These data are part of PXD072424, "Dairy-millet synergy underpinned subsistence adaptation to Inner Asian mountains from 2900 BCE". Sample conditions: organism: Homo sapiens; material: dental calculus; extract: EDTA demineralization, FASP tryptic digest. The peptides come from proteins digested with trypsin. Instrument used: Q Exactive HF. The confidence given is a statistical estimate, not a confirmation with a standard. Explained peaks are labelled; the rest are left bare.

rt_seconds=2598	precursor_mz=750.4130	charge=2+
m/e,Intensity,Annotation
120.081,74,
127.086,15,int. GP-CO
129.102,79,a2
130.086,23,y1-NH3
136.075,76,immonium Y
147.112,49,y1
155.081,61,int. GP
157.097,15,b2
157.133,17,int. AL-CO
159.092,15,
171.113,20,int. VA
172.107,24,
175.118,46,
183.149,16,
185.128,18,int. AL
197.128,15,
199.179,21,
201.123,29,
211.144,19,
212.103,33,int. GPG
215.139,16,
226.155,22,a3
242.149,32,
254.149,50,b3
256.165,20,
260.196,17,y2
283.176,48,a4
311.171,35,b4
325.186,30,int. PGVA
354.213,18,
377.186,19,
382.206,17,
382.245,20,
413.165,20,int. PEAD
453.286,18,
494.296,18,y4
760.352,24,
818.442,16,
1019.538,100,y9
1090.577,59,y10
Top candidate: VGPGVAPEADIYALK [tentative]; VGPGVAPEADLYALK [tentative]
Leucine and isoleucine cannot be told apart here.